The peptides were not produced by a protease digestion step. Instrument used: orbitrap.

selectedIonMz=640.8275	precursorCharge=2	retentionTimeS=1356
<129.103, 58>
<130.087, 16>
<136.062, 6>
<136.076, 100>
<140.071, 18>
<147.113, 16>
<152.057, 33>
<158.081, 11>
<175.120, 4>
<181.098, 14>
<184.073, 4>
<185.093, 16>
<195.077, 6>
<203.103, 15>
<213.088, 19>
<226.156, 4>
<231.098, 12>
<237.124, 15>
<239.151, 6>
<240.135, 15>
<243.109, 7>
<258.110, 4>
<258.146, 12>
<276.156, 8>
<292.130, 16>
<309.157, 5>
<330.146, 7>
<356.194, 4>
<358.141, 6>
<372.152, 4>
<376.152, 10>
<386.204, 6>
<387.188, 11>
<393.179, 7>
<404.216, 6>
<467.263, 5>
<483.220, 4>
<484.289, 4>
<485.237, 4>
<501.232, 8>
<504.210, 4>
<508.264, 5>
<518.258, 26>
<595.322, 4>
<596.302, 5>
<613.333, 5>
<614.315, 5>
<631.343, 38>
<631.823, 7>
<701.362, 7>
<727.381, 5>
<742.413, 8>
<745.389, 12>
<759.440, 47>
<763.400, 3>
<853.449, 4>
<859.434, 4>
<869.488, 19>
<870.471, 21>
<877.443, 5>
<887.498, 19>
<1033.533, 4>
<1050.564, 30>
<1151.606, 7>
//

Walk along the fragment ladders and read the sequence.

The precursor has m/z 640.8275 and charge 2+, which gives a neutral mass of 1279.640 Da.

y series, reading in from the C-terminus, initial value water plus a proton (19.018):
y1 147.113: +128.095 = K
y2 276.156: +129.043 = E
y3 404.216: +128.060 = Q
y4 518.258: +114.042 = N
y5 631.343: +113.085 = L/I
y6 759.440: +128.097 = K
y7 887.498: +128.058 = Q
y8 1050.564: +163.066 = Y
y9 1151.606: +101.042 = T
From the final y ion to the full peptide (MH+): 129.04 = E

Here is the b series, read from the N-terminus and starting from a proton (1.007):
b2 231.098: +230.091 = possibly E + T, or M + V
b ion 763.400: +532.302 = an unresolved gap
b ion 877.443: +114.043 = N
Taking water and the last b ion from MH+ leaves 385.19 = an unresolved gap

Spectrum assigned to ETYQKLNQEK (calc. 1279.641 Da). The steps do not tell L from I, so the letters chosen there are not shown by the ladders.

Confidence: 99%
Matched peaks:
- 129.10: y1-H2O
- 130.09: y1-NH3
- 136.08: immonium Y
- 147.11: y1
- 203.10: a2
- 213.09: b2-H2O
- 231.10: b2
- 243.11: internal NQ
- 258.11: internal QE
- 258.15: y2-H2O
- 276.16: y2
- 292.13: internal YQ
- 356.19: internal LNQ
- 372.15: internal NQE
- 376.15: b3-H2O
- 386.20: y3-H2O
- 387.19: y3-NH3
- 393.18: internal TYQ
- 404.22: y3
- 484.29: internal QKLN
- 485.24: internal LNQE
- 501.23: y4-NH3
- 504.21: b4-H2O
- 518.26: y4
- 613.33: y5-H2O
- 614.32: y5-NH3
- 631.34: y5
- 631.82: precursor-H2O^2+
- 742.41: y6-NH3
- 745.39: b6-H2O
- 759.44: y6
- 763.40: b6
- 859.43: b7-H2O
- 869.49: y7-H2O
- 870.47: y7-NH3
- 877.44: b7
- 887.50: y7
- 1033.53: y8-NH3
- 1050.56: y8
- 1151.61: y9